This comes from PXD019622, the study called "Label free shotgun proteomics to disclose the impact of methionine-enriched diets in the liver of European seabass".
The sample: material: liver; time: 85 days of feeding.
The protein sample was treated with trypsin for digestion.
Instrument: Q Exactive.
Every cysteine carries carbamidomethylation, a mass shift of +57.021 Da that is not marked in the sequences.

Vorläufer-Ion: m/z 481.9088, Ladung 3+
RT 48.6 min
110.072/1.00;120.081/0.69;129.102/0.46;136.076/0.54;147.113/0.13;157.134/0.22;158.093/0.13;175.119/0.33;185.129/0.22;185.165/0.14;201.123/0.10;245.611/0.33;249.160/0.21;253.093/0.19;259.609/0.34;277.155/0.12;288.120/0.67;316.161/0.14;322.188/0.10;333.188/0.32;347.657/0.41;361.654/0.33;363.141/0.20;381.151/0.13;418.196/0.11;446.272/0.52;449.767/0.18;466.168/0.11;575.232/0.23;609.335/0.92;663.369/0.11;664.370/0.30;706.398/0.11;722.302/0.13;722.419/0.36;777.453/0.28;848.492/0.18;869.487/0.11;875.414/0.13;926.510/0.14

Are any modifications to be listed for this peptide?
None to report.

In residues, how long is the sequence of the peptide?
The peptide has 12 residues.

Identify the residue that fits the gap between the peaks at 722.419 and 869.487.
Gap of 147.068 observed, consistent with residue mass 147.068 for phenylalanine (F).

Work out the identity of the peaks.
y1 +R (175.119), y3 +TG (333.188), y4 +I (446.272), y5 +Y (609.335), y6 +L (722.419), y7 +F (869.487), y8 +G (926.510), b2 +HD (253.093), b3 +Q (381.151), b4^2 +H (259.609), b5 +G (575.232), b5^2 (288.120), b6 +F (722.302), b6^2 (361.654), b7^2 +L (418.196), y1-NH3 (158.093), y3-NH3 (316.161), b3-H2O (363.141), int LY-CO (249.160), int LY (277.155), imm H (110.072), imm F (120.081), imm Y (136.076)

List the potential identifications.
HDQHGFLYITGR - 99%